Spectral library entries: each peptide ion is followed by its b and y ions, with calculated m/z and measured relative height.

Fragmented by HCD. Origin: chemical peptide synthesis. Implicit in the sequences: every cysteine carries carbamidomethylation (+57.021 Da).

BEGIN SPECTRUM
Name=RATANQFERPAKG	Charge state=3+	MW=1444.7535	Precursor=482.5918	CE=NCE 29
#ProductMz,rel. int.,assignment
514.273,100,b5
400.230,80,b4
621.821,78,b11²⁺
642.332,61,b6
657.368,60,y6
804.436,49,y7
257.640,39,b5²⁺
329.193,39,b3
537.776,30,b9²⁺
372.224,24,y4
204.134,23,y2
321.670,18,b6²⁺
528.325,18,y5
402.722,13,y7²⁺
264.666,9,y5²⁺
466.751,9,y8²⁺
228.146,8,b2
523.773,7,y9²⁺
586.302,6,b10²⁺
685.868,6,b12²⁺
932.495,5,y8
275.171,4,y3
395.204,4,b7²⁺
789.400,4,b7
918.443,4,b8
645.333,2,y12²⁺
200.619,1,b4²⁺
459.725,1,b8²⁺
609.815,1,y11²⁺
END SPECTRUM

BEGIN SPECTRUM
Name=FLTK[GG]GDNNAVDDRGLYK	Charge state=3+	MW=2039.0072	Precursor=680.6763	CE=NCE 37
#ProductMz,rel. int.,assignment
866.437,100,y7
751.410,88,y6
965.505,85,y8
261.160,67,b2
147.113,57,y1
1036.542,52,y9
310.176,51,y2
636.383,47,y5
718.842,42,y13²⁺
1436.676,41,y13
890.437,24,b7
1264.628,20,y11
376.208,16,y6²⁺
839.911,15,y14²⁺
1150.585,15,y10
480.282,14,y4
632.818,14,y11²⁺
318.695,12,y5²⁺
483.256,9,y8²⁺
362.207,8,b3
1379.655,8,y12
690.331,7,y12²⁺
518.775,6,y9²⁺
423.260,4,y3
433.722,4,y7²⁺
604.345,4,b4
776.394,4,b6
1004.480,4,b8
575.796,3,y10²⁺
END SPECTRUM

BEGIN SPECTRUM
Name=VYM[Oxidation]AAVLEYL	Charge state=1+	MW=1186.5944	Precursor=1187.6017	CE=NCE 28
#ProductMz,rel. int.,assignment
552.249,100,b5
651.317,72,b6
893.444,33,b8
764.401,27,b7
481.212,21,b4
410.174,18,b3
1056.507,7,b9
295.165,4,y2
263.139,2,b2
END SPECTRUM